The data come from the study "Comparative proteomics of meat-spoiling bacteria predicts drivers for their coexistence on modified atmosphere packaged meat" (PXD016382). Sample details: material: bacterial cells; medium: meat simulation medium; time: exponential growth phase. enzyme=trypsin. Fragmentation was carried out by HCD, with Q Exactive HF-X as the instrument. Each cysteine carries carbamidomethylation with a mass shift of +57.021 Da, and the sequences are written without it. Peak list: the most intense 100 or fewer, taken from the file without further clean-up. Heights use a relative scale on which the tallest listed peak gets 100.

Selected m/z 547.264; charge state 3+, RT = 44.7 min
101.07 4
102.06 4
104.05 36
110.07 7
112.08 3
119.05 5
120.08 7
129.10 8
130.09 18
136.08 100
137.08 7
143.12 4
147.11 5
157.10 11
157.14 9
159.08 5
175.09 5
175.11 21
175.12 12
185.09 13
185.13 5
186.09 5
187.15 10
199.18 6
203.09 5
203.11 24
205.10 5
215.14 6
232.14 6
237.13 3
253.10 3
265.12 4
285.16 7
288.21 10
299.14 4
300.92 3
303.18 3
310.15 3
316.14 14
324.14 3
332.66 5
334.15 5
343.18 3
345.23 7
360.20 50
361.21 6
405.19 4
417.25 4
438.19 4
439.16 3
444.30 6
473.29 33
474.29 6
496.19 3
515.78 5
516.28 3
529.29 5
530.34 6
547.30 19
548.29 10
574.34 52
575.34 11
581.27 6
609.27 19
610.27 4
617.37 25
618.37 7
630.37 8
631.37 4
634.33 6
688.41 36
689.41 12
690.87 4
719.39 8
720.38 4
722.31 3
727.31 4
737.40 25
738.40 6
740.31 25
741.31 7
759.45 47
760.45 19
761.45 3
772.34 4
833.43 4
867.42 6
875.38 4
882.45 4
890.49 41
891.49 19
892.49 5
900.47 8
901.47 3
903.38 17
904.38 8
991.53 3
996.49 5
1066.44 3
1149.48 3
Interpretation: GEHDGLMYYTIGQR
Certainty: 99%
Calculated mass: 1638.7460 Da
Matched intensity: 49%
Backbone bonds with an ion: 10 of 13
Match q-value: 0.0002
Protein match: tRNA-specific 2-thiouridylase MnmA (mnmA, A0AAW9K9J1)
Position in protein: 236-249
Order taken from the database: G1-D4
Identified fragments:
- y1, 175.12
- y2, 303.18
- y3, 360.20
- y4, 473.29
- y5, 574.34
- y6, 737.40
- y7, 900.47
- b4, 439.16
- b5, 496.19
- b6, 609.27
- b7, 740.31
- b8, 903.38
- b9, 1066.44
- y3-NH3, 343.18
- y6-H2O, 719.39
- y6-NH3, 720.38
- y7-H2O, 882.45
- b7-H2O, 722.31
- b10-H2O, 1149.48
- a2, 159.08
- a6, 581.27
- a8, 875.38
- int(GQ), 186.09
- int(TI-CO), 187.15
- int(TI), 215.14
- int(YT-CO), 237.13
- int(HD), 253.10
- int(YT), 265.12
- Imm-Q, 101.07
- Imm-E, 102.06
- Imm-M, 104.05
- Imm-H, 110.07
- Imm-Y, 136.08
- Imm-Y isotope, 137.08
- y3 isotope, 361.21
- y4 isotope, 474.29
- y5 isotope, 575.34
- b6 isotope, 610.27
- y6 isotope, 738.40
- y7 isotope, 901.47
- b8 isotope, 904.38
Apparently also in the isolation window: TTMAASLELR/2 at m/z 546.80, with b2 203.11, y2 288.21, b3 334.15, b4 405.19, y3 417.25, y4 530.34, y5 617.37, y6 688.41, y7 759.45, y8 890.49